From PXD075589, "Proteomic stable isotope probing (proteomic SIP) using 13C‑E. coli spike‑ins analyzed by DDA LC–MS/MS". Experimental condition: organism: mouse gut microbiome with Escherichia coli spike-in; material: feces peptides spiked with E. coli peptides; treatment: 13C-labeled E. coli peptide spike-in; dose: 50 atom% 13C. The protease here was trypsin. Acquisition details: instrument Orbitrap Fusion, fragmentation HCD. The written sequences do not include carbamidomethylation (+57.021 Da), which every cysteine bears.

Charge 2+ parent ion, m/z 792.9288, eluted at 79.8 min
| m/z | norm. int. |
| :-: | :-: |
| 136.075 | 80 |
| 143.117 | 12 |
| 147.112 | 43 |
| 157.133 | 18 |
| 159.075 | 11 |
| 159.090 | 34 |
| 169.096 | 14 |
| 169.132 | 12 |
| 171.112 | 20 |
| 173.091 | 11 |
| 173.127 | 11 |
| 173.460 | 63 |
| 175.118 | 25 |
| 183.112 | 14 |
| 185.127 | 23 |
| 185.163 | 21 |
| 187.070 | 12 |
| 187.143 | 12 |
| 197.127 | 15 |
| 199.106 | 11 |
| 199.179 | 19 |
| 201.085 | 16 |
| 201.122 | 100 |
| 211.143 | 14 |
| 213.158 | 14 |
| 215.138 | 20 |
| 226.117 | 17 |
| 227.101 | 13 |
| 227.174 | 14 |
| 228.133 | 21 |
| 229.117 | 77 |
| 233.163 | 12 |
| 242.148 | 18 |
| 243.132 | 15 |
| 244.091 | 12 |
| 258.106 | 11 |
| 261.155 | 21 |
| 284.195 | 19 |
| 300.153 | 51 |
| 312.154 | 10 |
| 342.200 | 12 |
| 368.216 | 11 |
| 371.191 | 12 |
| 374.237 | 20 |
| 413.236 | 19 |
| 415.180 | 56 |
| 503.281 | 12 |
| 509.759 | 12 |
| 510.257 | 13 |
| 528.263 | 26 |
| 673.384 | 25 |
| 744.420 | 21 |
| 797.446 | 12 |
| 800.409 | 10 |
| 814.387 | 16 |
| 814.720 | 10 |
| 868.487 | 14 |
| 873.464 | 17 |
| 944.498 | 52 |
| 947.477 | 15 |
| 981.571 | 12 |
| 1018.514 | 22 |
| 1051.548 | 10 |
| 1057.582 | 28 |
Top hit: DLADLLAEAGLELNK, probability 99%
PTMs: none
Chemical formula: C69H117N17O25
Calculated monoisotopic mass: 1583.8407 Da
Mass error: +1.5 ppm
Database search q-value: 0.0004
Peak annotations:
  147.112 y1 +K
  261.155 y2 +N
  374.237 y3 +L
  503.281 y4 +E
  673.384 y6 +GL
  744.420 y7 +A
  873.464 y8 +E
  944.498 y9 +A
  1057.582 y10 +L
  229.117 b2 +DL
  300.153 b3 +A
  415.180 b4 +D
  528.263 b5 +L
  510.257 b5-H2O
  201.122 a2
  242.148 internal AGL
  258.106 internal EAG
  342.200 internal DLL
  371.191 internal EAGL
  413.236 internal LADL